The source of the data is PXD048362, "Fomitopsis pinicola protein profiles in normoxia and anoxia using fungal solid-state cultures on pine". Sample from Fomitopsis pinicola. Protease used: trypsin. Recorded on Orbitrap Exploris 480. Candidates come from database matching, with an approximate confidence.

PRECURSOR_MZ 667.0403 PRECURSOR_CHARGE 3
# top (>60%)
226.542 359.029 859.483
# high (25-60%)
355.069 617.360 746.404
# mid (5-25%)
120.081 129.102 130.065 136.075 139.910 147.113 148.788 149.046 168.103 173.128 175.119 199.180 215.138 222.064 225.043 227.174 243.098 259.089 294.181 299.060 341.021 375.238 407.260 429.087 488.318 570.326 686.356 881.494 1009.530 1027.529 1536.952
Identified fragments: 175.119: y1 +R; 375.238: y3 +SI; 488.318: y4 +L; 617.360: y5 +E; 746.404: y6 +E; 859.483: y7 +L; 227.174: b2 +LL; 1027.529: b9; 1009.530: b9-H2O; 199.180: a2
ID: LLQNKDVESILEELSIR (confidence 99%)
Modified residues: none | Formula: C87H151N23O30 | Calculated mass: 1998.0997 Da | Share of listed intensity explained: 35% | Bonds covered: 8 of 16 | Protein: phosphatidylserine decarboxylase (FOMPIDRAFT_140862, S8F1Y4) | Position in protein: 63-79 | Precursor neutral mass: 1998.099 Da